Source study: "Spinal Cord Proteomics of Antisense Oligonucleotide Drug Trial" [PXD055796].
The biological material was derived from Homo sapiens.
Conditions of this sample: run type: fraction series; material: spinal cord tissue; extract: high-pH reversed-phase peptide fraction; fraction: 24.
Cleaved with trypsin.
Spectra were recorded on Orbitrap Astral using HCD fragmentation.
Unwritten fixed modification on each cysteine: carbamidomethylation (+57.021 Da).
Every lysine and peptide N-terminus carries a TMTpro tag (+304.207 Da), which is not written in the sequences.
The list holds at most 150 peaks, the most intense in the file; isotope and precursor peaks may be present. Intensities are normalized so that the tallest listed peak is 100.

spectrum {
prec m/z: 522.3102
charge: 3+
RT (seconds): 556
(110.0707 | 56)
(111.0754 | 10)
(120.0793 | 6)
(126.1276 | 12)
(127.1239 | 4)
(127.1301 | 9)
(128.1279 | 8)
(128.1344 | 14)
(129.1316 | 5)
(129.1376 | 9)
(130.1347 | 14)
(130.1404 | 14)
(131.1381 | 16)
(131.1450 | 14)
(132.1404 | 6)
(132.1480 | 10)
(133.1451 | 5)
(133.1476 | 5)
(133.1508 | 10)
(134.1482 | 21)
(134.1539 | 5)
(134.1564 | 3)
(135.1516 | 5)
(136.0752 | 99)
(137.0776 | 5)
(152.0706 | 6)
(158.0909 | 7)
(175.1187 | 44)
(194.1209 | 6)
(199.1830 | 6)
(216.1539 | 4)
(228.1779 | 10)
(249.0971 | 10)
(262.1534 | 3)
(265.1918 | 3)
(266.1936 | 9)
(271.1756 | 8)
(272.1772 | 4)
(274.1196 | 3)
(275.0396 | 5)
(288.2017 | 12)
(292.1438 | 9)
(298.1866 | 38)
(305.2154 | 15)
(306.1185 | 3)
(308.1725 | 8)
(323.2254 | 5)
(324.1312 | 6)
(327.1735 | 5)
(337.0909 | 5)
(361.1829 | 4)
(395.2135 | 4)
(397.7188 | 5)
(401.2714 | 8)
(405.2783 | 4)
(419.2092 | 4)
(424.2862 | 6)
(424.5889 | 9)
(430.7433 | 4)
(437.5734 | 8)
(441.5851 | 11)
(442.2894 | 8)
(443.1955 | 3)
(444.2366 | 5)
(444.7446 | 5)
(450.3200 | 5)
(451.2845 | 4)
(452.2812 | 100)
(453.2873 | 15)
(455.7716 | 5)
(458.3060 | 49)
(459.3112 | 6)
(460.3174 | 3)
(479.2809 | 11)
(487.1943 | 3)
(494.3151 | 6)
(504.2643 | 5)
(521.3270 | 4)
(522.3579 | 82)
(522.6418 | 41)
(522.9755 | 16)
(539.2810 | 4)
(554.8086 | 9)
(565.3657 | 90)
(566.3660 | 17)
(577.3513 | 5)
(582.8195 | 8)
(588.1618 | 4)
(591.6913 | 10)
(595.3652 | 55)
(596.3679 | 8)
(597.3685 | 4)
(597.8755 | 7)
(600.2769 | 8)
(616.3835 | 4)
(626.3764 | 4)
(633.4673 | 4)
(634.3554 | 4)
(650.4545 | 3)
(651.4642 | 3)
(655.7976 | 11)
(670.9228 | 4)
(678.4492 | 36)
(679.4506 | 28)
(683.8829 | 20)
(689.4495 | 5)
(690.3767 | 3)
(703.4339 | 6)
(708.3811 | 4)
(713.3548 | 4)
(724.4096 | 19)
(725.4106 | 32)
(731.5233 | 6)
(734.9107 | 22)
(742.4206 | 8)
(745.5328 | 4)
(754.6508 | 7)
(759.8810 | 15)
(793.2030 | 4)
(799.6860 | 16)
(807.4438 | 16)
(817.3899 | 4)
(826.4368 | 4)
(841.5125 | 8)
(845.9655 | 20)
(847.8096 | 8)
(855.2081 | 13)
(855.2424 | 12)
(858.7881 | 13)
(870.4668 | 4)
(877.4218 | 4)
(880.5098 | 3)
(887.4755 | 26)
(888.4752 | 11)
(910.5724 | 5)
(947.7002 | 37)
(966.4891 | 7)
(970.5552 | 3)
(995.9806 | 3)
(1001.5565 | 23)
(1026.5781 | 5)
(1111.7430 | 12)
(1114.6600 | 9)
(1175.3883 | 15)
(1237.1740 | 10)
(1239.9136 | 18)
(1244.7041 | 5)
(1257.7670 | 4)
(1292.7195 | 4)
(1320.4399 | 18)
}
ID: FILYEHGLLR - secure
Matched intensity: 54%
Bonds covered: 9 of 9
Protein: Myosin phosphatase Rho-interacting protein (MPRIP, Q6WCQ1)
Organism: Homo sapiens
Observed mass: 1563.909 Da
Peptide ends: one end was not made by the enzyme
Order taken from the database: none
Peaks accounted for:
immonium H 110.0707
immonium H iso1 111.0754
immonium F 120.0793
reporter ion 126.1276
reporter ion 127.1239
reporter ion 127.1301
reporter ion 128.1279
reporter ion 128.1344
reporter ion 129.1316
reporter ion 129.1376
reporter ion 130.1347
reporter ion 130.1404
reporter ion 131.1381
reporter ion 131.1450
reporter ion 132.1404
reporter ion 132.1480
reporter ion 133.1451
reporter ion 133.1476
reporter ion 133.1508
reporter ion 134.1482
reporter ion 134.1539
reporter ion 134.1564
reporter ion 135.1516
immonium Y 136.0752
immonium Y iso1 137.0776
y1-NH3+ 158.0909
y1+ 175.1187
y2-NH3+ 271.1756
y2+ 288.2017
y5++ 298.1866
whole tag 305.2154
internal-EHG-H2O 306.1185
internal-HGL 308.1725
internal-EHG 324.1312
a1+ 424.2862
y7++ 444.2366
b1+ 452.2812
b1+ iso1 453.2873
y4+ 458.3060
y4+ iso1 459.3112
y4+ iso2 460.3174
internal-YEHG 487.1943
b2+ 565.3657
b2+ iso1 566.3660
b7++ 582.8195
y5+ 595.3652
y5+ iso1 596.3679
y5+ iso2 597.3685
a3+ 650.4545
b3+ 678.4492
b3+ iso1 679.4506
y6+ 724.4096
b4+ 841.5125
y7+ 887.4755
y7+ iso1 888.4752
b5+ 970.5552